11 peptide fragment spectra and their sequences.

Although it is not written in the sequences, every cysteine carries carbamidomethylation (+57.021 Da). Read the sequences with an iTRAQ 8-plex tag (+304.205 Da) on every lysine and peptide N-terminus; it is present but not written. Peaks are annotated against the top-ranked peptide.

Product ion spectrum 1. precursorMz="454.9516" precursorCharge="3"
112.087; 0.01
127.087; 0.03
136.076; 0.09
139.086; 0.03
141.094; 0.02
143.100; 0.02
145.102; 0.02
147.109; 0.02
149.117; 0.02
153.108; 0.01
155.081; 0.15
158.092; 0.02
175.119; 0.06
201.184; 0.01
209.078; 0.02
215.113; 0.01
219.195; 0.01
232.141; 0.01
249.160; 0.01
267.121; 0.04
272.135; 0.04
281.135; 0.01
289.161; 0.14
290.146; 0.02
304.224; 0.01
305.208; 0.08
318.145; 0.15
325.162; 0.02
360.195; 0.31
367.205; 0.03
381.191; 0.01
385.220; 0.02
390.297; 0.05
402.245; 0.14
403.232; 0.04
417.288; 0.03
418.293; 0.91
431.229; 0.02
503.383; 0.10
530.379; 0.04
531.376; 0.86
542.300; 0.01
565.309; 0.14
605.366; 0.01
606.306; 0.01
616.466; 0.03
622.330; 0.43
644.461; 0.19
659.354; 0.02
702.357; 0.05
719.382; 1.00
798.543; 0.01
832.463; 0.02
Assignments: 719.382 = y7, 418.293 = b1, 531.376 = b2, 622.330 = y6, 360.195 = y7(2+), 644.461 = b3, 155.081 = internal PG, 318.145 = internal PGY, 565.309 = y5, 402.245 = y4, 289.161 = y3, 503.383 = a2, 136.076 = immonium Y, 175.119 = y1, 390.297 = a1, 702.357 = y7-NH3, 272.135 = y3-NH3, 127.087 = internal PG-CO, 616.466 = a3, 158.092 = y1-NH3, 431.229 = internal IPGY, 385.220 = y4-NH3, 832.463 = y8, 232.141 = y2, 798.543 = b5, 112.087 = immonium R-NH3, 215.113 = y2-NH3
Call: LIIPGYIGGR (high, 99%)

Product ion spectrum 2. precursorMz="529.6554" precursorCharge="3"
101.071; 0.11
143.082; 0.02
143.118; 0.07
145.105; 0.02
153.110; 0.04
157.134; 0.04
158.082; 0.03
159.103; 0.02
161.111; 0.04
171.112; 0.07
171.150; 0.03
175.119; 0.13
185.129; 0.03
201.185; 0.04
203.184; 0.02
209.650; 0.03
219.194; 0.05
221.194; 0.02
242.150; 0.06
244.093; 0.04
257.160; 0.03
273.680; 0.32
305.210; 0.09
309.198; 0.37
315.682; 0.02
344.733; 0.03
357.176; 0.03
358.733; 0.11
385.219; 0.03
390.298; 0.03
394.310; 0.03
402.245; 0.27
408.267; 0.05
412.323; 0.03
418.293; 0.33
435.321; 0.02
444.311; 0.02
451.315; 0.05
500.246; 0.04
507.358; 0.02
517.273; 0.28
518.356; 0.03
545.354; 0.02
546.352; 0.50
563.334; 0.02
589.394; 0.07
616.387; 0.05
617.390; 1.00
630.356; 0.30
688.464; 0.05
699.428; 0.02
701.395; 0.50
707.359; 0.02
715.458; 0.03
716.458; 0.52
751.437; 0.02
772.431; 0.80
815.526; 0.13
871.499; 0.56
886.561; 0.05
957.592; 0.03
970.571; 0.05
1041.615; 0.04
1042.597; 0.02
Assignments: 617.390 = b3, 772.431 = y7, 871.499 = y8, 716.458 = b4, 546.352 = b2, 701.395 = y6, 418.293 = b1, 630.356 = y5, 517.273 = y4, 402.245 = y3, 175.119 = y1, 815.526 = b5, 101.071 = immonium Q, 305.210 = whole tag, 171.112 = internal AV, 143.118 = internal AV-CO, 589.394 = a3, 242.150 = internal VAA, 688.464 = a4, 970.571 = y9, 886.561 = b6, 244.093 = internal DQ, 1041.615 = y10, 157.134 = internal AI-CO, 500.246 = y4-NH3, 385.219 = y3-NH3, 357.176 = internal IDQ, 390.298 = a1, 518.356 = a2, 185.129 = internal AI, 957.592 = b7, 257.160 = y2-NH3, 315.682 = y5(2+), 699.428 = b4-NH3, 143.082 = internal AA
Call: LQAVVAAIDQVR (high, 99%)

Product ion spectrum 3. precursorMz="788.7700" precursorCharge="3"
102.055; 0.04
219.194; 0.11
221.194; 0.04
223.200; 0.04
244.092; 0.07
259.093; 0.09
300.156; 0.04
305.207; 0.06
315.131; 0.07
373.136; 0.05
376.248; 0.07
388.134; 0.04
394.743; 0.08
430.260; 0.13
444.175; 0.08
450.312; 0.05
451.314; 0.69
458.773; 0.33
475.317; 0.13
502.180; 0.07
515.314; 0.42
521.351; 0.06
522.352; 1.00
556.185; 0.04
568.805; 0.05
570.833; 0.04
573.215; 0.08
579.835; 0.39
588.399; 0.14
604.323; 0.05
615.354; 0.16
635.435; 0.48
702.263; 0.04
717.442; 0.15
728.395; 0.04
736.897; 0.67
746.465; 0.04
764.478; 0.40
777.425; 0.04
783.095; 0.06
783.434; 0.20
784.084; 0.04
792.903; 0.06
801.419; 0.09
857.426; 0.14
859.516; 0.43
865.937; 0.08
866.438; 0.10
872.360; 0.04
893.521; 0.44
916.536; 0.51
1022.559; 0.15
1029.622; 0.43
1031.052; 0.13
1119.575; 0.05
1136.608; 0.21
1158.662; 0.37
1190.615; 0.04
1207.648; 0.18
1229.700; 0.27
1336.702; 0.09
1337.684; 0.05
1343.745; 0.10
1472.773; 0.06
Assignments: 522.352 = y2, 451.314 = y1, 916.536 = b7, 635.435 = y3, 859.516 = b6, 1029.622 = b8, 1158.662 = b9, 1229.700 = b10, 717.442 = b4, 588.399 = b3, 475.317 = b2, 1343.745 = b11, 259.093 = internal EE, 244.092 = internal NE, 376.248 = b1, 315.131 = internal EAN, 1472.773 = b12, 783.095 = precursor-NH3(3+), 373.136 = internal NEE, 746.465 = y4-NH3, 300.156 = internal GLE, 102.055 = immonium E
Call: AVIEAAGLEANEEQLAK (fairly high, 90%)

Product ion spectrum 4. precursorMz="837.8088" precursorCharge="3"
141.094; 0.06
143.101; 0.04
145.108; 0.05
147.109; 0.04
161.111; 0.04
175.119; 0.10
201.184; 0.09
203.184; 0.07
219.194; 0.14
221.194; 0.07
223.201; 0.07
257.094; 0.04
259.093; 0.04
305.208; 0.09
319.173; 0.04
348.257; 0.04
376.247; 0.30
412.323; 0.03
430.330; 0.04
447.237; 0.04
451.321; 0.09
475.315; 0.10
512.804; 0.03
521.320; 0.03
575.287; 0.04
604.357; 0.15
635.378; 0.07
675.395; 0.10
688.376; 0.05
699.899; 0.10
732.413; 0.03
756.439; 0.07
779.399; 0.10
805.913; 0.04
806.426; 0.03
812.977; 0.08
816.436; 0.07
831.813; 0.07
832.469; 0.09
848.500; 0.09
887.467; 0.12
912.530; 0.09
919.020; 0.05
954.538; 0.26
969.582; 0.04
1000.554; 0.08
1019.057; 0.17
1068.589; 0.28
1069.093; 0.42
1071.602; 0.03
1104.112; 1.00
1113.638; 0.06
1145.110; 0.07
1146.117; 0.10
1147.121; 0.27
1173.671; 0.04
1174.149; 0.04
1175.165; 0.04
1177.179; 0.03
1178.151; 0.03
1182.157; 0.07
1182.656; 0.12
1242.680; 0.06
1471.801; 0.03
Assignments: 1069.093 = y19(2+)+i, 376.247 = b1, 1068.589 = y19(2+), 954.538 = y17(2+), 1019.057 = y18(2+), 604.357 = b3, 887.467 = y8, 475.315 = b2, 675.395 = b4, 699.899 = b10(2+), 175.119 = y1, 912.530 = b14(2+), 848.500 = b13(2+), 1000.554 = y9, 812.977 = b12(2+), 635.378 = b9(2+), 831.813 = precursor-H2O(3+), 756.439 = b11(2+), 816.436 = y7, 1113.638 = y10, 1242.680 = y11, 688.376 = y6, 919.020 = y16(2+), 319.173 = y3, 259.093 = internal EE, 447.237 = y4, 575.287 = y5, 348.257 = a1, 521.320 = b7(2+), 512.804 = b7-NH3(2+)
Call: AVEAPLRVEELLAQLQQGSR (high, 99%)

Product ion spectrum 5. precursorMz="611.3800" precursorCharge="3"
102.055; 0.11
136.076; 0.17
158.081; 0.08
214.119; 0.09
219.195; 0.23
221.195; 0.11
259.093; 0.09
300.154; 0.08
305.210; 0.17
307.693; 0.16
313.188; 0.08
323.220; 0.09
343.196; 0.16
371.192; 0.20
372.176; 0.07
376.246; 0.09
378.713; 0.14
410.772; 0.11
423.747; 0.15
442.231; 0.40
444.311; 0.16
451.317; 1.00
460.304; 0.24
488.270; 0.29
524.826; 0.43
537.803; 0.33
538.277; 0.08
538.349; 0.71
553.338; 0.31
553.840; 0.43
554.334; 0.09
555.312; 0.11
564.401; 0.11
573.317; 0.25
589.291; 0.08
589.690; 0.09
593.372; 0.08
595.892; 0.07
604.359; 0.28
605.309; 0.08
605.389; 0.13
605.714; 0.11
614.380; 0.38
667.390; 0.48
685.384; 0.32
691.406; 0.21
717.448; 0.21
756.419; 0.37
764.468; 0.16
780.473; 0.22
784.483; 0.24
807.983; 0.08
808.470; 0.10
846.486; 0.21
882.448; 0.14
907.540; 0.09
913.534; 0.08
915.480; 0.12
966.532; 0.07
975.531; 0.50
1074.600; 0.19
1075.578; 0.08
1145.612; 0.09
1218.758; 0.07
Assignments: 451.317 = y1, 524.826 = b6(2+), 614.380 = y2, 553.338 = b7(2+), 604.359 = y8-NH3(2+), 784.483 = y4, 460.304 = b5(2+), 691.406 = b9(2+), 136.076 = immonium Y, 305.210 = whole tag, 307.693 = y2(2+), 102.055 = immonium E, 605.714 = precursor-NH3(3+), 410.772 = b4(2+), 300.154 = internal EGL, 913.534 = y5, 1218.758 = b8
Call: RFLVVEGLYK (high, 99%)

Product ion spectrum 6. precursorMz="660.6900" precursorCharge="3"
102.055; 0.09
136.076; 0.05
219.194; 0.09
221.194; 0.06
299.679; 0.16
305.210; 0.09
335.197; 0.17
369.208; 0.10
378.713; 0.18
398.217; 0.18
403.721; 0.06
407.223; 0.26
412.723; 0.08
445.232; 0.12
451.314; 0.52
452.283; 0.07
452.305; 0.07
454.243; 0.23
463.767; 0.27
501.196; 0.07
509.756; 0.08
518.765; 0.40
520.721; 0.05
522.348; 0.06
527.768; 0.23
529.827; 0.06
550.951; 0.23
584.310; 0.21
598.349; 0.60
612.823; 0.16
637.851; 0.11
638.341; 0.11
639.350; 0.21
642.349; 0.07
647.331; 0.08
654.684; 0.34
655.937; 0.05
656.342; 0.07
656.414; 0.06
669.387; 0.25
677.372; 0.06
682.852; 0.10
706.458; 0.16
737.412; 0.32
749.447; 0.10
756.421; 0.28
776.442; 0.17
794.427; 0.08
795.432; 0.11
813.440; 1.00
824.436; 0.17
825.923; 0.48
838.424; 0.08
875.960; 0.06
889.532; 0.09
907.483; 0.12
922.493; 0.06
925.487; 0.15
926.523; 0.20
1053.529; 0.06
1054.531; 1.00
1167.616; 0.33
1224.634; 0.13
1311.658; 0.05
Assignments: 1054.531 = b7, 813.440 = y5, 598.349 = y2, 451.314 = y1, 654.684 = precursor-H2O(3+), 1167.616 = b8, 737.412 = b4, 756.421 = y4, 463.767 = y6(2+), 407.223 = y5(2+), 669.387 = y3, 639.350 = precursor-CH4SO(3+), 926.523 = y6, 398.217 = y5-H2O(2+), 378.713 = y4(2+), 824.436 = b5, 335.197 = y3(2+), 299.679 = y2(2+), 925.487 = b6, 1224.634 = b9, 907.483 = b6-H2O, 795.432 = y5-H2O, 638.341 = b3, 749.447 = y5-CH4SO, 102.055 = immonium E, 305.210 = whole tag, 452.283 = b1, 1311.658 = b10
Call: FEGVSTEIGSAM[Oxidation]K (high, 99%)

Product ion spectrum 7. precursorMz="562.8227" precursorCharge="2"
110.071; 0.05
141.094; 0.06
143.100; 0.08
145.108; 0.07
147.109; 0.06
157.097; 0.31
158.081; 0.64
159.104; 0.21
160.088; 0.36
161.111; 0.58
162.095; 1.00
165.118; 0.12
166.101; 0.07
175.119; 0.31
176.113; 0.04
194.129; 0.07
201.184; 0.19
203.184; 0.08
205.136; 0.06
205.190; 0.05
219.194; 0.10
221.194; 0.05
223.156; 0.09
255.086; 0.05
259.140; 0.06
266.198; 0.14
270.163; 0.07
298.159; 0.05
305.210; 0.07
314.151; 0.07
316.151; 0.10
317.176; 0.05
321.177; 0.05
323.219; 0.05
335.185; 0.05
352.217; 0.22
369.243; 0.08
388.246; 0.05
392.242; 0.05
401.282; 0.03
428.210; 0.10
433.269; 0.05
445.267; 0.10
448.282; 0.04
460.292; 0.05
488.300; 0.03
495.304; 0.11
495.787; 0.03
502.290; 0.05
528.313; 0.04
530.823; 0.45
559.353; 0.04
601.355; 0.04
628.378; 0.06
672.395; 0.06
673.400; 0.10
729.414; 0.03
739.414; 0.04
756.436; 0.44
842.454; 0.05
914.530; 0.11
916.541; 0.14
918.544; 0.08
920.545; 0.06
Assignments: 530.823 = precursor-CH4SO(2+), 175.119 = y1, 673.400 = y6, 305.210 = whole tag, 672.395 = b4-CH4SO, 259.140 = y2-NH3, 460.292 = y4, 502.290 = b2-CH4SO, 559.353 = y5
Call: M[Oxidation]NVALTR (fairly high, 90%)

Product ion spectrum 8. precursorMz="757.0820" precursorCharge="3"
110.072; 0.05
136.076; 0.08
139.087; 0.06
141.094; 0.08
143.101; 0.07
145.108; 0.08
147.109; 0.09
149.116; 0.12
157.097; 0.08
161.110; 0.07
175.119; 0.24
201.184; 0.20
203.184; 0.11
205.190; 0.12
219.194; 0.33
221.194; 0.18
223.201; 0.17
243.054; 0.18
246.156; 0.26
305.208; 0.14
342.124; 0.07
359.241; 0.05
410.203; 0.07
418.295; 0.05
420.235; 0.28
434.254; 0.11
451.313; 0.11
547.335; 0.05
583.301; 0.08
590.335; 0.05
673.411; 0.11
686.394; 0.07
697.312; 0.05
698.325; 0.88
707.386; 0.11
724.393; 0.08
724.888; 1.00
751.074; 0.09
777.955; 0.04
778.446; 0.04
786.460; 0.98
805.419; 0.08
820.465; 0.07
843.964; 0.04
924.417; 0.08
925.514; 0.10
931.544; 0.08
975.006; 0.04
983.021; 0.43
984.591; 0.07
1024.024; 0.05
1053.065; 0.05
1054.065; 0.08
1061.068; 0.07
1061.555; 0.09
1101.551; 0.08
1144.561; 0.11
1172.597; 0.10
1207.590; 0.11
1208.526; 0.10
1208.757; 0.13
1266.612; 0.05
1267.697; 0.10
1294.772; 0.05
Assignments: 786.460 = y11(2+), 698.325 = b3, 420.235 = b1, 246.156 = y2, 175.119 = y1, 673.411 = y9(2+), 925.514 = y13(2+), 751.074 = precursor-H2O(3+), 924.417 = b5, 583.301 = b2, 136.076 = immonium Y, 686.394 = y6, 359.241 = y3, 777.955 = y11-NH3(2+), 843.964 = y12(2+)
Call: DYDPELNKNNVLAR (high, 99%)

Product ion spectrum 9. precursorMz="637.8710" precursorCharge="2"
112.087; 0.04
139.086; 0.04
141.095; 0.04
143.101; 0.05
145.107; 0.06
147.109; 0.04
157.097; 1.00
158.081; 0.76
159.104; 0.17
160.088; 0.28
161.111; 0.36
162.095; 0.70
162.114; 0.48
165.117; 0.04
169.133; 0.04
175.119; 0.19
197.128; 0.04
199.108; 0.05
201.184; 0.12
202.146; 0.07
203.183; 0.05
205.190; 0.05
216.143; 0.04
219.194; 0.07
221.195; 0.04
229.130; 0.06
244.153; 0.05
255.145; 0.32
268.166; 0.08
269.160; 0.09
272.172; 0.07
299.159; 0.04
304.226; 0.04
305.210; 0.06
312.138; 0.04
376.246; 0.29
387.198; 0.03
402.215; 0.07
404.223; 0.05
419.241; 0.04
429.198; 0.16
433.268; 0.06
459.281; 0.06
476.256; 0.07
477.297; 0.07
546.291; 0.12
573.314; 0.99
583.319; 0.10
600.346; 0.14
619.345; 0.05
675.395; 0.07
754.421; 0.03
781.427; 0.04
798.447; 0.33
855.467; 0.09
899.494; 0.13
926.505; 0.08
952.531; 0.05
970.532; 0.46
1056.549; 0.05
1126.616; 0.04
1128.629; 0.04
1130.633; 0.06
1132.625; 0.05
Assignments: 798.447 = y8, 376.246 = b1, 175.119 = y1, 600.346 = y6, 899.494 = y9, 583.319 = y6-NH3, 675.395 = b4, 477.297 = b2, 305.210 = whole tag, 229.130 = y2-NH3, 404.223 = y4, 112.087 = immonium R-NH3, 781.427 = y8-NH3, 387.198 = y4-NH3
Call: ATPTPVASAR (high, 99%)

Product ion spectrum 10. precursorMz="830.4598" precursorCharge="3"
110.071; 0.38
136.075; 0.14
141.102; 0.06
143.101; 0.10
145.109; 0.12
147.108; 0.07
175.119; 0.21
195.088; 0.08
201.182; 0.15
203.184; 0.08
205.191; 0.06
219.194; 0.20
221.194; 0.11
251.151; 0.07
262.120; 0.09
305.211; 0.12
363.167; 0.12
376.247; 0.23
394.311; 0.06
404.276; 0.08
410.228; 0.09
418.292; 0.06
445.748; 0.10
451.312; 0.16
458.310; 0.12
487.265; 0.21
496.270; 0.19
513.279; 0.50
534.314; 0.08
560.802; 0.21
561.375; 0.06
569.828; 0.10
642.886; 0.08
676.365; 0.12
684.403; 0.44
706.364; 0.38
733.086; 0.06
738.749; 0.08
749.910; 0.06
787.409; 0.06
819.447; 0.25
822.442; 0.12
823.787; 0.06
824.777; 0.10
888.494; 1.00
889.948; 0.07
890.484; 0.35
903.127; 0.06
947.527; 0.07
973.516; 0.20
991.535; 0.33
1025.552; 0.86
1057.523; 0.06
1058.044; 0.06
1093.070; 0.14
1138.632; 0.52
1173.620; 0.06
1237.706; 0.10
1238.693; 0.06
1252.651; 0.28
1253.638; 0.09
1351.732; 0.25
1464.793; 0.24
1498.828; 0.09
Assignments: 888.494 = y8, 1025.552 = y9, 1138.632 = y10, 513.279 = y9(2+), 684.403 = y6, 110.071 = immonium H, 706.364 = b5, 890.484 = b7, 991.535 = b8, 1252.651 = b10, 819.447 = b6, 1351.732 = b11, 1464.793 = b12, 376.247 = b1, 175.119 = y1, 973.516 = b8-H2O, 676.365 = y12(2+), 458.310 = y4, 363.167 = internal TFN, 305.211 = whole tag, 824.777 = precursor-NH3(3+), 569.828 = y10(2+), 1237.706 = y11, 1498.828 = y13, 262.120 = internal FN, 195.088 = internal HG, 534.314 = b3, 251.151 = internal LH, 749.910 = y13(2+)
Call: ASAGDIATFNVLHGFPEALVR (fairly high, 90%)

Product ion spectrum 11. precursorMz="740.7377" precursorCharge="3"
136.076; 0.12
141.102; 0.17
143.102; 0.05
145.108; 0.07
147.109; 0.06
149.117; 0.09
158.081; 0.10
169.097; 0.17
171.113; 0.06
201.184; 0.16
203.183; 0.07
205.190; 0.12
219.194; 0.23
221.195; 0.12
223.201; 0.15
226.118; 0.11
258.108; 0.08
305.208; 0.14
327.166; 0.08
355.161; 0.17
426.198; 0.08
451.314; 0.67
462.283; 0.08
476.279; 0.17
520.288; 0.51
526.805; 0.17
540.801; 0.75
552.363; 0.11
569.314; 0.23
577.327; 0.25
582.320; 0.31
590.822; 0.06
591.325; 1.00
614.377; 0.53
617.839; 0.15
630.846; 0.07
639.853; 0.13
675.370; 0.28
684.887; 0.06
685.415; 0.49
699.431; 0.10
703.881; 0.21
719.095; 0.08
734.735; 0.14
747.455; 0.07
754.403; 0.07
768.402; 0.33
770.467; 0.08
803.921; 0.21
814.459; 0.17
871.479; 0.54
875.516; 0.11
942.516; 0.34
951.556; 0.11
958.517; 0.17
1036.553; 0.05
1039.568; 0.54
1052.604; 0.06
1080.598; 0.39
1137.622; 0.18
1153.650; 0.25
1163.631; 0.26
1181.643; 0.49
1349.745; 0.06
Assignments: 591.325 = b7(2+), 540.801 = b6(2+), 451.314 = y1, 871.479 = y5, 1039.568 = y7, 614.377 = y2, 520.288 = y7(2+), 685.415 = y3, 1181.643 = b7, 1080.598 = b6, 942.516 = y6, 768.402 = b11(2+), 582.320 = b7-H2O(2+), 675.370 = b9(2+), 1163.631 = b7-H2O, 1153.650 = a7, 803.921 = b12(2+), 703.881 = b10(2+), 814.459 = y4, 355.161 = internal PAGE, 169.097 = internal PA, 476.279 = b5(2+), 141.102 = internal PA-CO, 734.735 = precursor-H2O(3+), 639.853 = b8(2+), 136.076 = immonium Y, 226.118 = internal PAG, 951.556 = b5, 426.198 = internal PAGEA, 327.166 = internal TPAG, 258.108 = internal AGE, 630.846 = b8-H2O(2+), 1052.604 = a6
Call: RLFTEETPAGEAYK (high, 99%)

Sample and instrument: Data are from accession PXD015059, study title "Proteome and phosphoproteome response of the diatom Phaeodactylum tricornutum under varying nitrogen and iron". The sample derives from Phaeodactylum tricornutum. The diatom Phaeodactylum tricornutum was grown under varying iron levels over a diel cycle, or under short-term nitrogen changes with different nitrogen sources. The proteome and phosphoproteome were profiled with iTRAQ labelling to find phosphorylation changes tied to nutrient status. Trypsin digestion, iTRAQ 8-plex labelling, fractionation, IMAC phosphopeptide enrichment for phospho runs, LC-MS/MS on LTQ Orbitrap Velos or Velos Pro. The sample was digested using trypsin. For these measurements the instrument was LTQ Orbitrap Velos.